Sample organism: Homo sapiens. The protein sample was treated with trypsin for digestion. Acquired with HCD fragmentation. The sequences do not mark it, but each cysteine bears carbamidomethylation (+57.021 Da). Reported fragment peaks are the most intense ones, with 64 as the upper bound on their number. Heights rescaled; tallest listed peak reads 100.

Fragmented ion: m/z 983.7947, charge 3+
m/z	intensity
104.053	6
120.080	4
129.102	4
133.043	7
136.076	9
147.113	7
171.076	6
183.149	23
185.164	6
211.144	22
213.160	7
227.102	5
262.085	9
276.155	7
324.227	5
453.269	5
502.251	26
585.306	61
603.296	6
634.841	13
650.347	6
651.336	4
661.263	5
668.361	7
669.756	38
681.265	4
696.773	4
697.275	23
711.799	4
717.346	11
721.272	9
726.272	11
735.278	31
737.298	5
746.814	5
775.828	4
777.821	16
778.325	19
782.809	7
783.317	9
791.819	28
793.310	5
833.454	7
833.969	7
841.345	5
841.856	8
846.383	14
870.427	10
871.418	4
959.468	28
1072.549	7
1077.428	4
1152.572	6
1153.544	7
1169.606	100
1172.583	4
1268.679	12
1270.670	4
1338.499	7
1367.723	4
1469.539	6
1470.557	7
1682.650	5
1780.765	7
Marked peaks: 147.113: y1, 276.155: y2, 502.251: y4, 603.296: y5, 717.346: y6, 846.383: y7, 959.468: y8, 1072.549: y9, 1169.606: y10, 585.306: y10++, 1268.679: y11, 634.841: y11++, 262.085: b2, 1338.499: b11, 669.756: b11++, 1469.539: b12, 735.278: b12++, 791.819: b13++, 841.345: b14++, 1780.765: b15, 129.102: y1-H2O, 1152.572: y10-NH3, 726.272: b12-H2O++, 782.809: b13-H2O++, 133.043: a1, 183.149: internal PI-CO, 185.164: internal LV-CO, 211.144: internal PI, 213.160: internal LV, 227.102: internal PE, 324.227: internal PII, 453.269: internal PIIE, 668.361: internal PIIENT, 104.053: imm M, 136.076: imm Y, 783.317: b13-H2O++ iso1
Match: CTSGGYYRYDDMLVVPIIENTPEEK
Confidence in the match: very strong, 99%
Precursor mass error: +1.7 ppm; Source protein: Methylthioribulose-1-phosphate dehydratase (APIP, Q96GX9); Protein positions: 147-171; Measured neutral mass: 2948.362 Da